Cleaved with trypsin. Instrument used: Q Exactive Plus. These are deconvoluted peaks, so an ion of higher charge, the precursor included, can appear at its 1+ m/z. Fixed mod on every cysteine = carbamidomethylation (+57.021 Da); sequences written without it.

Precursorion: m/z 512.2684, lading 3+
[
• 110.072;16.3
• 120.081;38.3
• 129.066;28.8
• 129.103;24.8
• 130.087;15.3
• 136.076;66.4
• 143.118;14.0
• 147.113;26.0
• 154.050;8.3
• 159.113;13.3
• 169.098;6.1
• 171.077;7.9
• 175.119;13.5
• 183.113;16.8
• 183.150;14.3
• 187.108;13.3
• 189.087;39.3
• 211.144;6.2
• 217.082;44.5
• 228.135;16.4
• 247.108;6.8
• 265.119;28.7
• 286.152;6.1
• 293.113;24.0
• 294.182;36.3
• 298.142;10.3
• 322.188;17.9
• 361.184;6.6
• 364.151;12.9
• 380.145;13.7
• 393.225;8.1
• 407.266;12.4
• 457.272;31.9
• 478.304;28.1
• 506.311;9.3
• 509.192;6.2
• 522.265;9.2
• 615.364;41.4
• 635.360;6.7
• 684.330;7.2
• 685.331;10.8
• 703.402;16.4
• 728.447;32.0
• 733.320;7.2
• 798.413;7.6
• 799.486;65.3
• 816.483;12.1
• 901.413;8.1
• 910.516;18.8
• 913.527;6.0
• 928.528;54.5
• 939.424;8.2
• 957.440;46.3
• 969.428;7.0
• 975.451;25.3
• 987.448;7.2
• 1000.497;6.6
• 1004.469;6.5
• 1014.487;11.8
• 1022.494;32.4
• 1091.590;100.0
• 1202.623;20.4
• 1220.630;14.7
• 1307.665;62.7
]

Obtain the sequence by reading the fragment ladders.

The 3+ precursor ion, m/z 512.2684, has neutral mass 1533.783 Da.

We read the y series from the C-terminus, starting from water plus a proton (19.018):
y1 147.113: +128.095 = K
y2 294.182: +147.069 = F
y3 407.266: +113.084 = L/I
y4 478.304: +71.038 = A
y5 615.364: +137.060 = H
y6 728.447: +113.083 = L/I
y7 799.486: +71.039 = A
y8 928.528: +129.042 = E
y9 1091.590: +163.062 = Y
y10 1220.630: +129.040 = E
y11 1307.665: +87.035 = S
Beyond the last y ion, up to the whole peptide (MH+): 227.13 = possibly A + R, or L/I + N, or Q + V

b-ion ladder, read starting at the N-terminus, from a single proton (1.007):
b? 129.066: +128.059 = possibly Q, or A + G
b? 228.135: +99.069 = V

Sequence with mass gaps: [gap 128.059]VSEYEALHALFK. L stands for leucine or isoleucine, which have the same mass.

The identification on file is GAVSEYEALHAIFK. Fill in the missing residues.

128.059: GA, 128.059 by calculation
The peptide's calculated mass is 1533.783 Da.

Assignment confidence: confident
Peak identities: 110.072 (Imm-H), 120.081 (Imm-F), 129.066 (b2), 129.103 (y1-H2O), 130.087 (y1-NH3), 136.076 (Imm-Y), 147.113 (y1), 159.113 (int. VS-CO), 169.098 (int. VS-H2O), 187.108 (int. VS), 189.087 (int. SE-CO), 217.082 (int. SE), 228.135 (b3), 265.119 (int. EY-CO), 293.113 (int. EY), 294.182 (y2), 322.188 (int. ALH), 364.151 (int. YEA), 380.145 (int. SEY), 393.225 (int. ALHA), 407.266 (y3), 478.304 (y4), 509.192 (int. SEYE), 615.364 (y5), 728.447 (y6), 799.486 (y7), 910.516 (y8-H2O), 928.528 (y8), 1091.590 (y9), 1202.623 (y10-H2O), 1220.630 (y10), 1307.665 (y11)